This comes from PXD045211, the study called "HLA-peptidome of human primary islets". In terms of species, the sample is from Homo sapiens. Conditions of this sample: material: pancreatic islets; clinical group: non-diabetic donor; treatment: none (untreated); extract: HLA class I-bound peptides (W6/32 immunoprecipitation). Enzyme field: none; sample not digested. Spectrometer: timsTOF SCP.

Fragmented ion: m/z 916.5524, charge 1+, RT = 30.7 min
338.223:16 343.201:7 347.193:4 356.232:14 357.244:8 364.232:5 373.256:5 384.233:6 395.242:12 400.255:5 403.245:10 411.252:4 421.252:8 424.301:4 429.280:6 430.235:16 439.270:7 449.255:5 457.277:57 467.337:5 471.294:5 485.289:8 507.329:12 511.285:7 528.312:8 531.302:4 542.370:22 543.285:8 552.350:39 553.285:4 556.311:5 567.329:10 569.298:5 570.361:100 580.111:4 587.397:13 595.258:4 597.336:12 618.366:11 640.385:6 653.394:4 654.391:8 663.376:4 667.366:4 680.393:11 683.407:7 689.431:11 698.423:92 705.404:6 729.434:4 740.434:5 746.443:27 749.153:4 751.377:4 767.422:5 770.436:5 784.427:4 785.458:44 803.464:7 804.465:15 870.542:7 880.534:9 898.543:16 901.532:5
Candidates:
  GLGKTIQSI [65%]
  GLGKTLQSI [35%]
Peaks accounted for (first sequence): 338.223 = b4-H2O | 343.201 = internal TIQ | 347.193 = y3 | 356.232 = b4 | 400.255 = internal LGKT | 429.280 = a5 | 430.235 = internal TIQS | 439.270 = b5-H2O | 457.277 = b5 | 471.294 = internal KTIQ | 542.370 = a6 | 552.350 = b6-H2O | 570.361 = b6 | 689.431 = y6 | 698.423 = b7 | 729.434 = y7-NH3 | 746.443 = y7 | 785.458 = b8 | 898.543 = precursor-H2O